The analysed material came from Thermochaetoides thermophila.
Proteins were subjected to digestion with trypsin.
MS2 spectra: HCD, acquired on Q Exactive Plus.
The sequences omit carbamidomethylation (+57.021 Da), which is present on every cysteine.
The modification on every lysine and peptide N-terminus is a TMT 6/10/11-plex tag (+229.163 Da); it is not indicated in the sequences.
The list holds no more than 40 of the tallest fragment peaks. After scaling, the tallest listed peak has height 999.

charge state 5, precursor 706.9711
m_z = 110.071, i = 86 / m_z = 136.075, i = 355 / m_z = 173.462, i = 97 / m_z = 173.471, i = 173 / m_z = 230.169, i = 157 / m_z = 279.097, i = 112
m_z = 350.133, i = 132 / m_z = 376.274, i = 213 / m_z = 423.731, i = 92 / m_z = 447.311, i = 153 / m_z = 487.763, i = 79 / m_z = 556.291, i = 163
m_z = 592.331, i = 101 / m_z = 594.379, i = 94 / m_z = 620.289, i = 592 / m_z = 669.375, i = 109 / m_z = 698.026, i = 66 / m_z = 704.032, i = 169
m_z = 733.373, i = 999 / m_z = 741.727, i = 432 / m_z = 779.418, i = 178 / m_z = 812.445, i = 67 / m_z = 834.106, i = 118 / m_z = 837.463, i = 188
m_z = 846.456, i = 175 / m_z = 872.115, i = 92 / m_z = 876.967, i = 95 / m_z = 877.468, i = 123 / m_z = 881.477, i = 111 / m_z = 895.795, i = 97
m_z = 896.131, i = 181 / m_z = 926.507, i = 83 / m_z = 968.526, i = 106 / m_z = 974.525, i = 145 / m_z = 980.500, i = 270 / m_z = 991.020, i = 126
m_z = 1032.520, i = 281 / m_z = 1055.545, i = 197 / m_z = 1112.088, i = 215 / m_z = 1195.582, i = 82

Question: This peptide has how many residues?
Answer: Its length is 24 residues.

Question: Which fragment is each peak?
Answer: 376.274: y1 +K, 447.311: y2 +A, 594.379: y3 +F, 837.463: y5 +EN, 974.525: y6 +H, 487.763: y6++, 812.445: y9++ +KYE, 876.967: y10++ +E, 926.507: y11++ +V, 991.020: y12++ +E, 1055.545: y13++ +E, 704.032: y13+++, 1112.088: y14++ +I, 741.727: y14+++, 779.418: y15+++ +I, 872.115: y17+++ +DY, 895.795: y18+++ +A, 620.289: b4, 733.373: b5 +L, 846.456: b6 +I, 1032.520: b8 +AD, 1195.582: b9 +Y, 556.291: b4-CH4SO, 669.375: b5-CH4SO, 968.526: b8-CH4SO, 279.097: internal DY, 350.133: internal ADY, 110.071: imm(H), 136.075: imm(Y), 230.169: tag ion, 877.468: y10++ iso1, 896.131: y18+++ iso1

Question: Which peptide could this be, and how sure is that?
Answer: M[+15.9949]GADLIADYIIEEVEKYEHENFAK [confident, 99%]

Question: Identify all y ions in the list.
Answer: y1, y2, y3, y5, y6, y9, y10, y11, y12, y13, y14, y15, y17 and y18.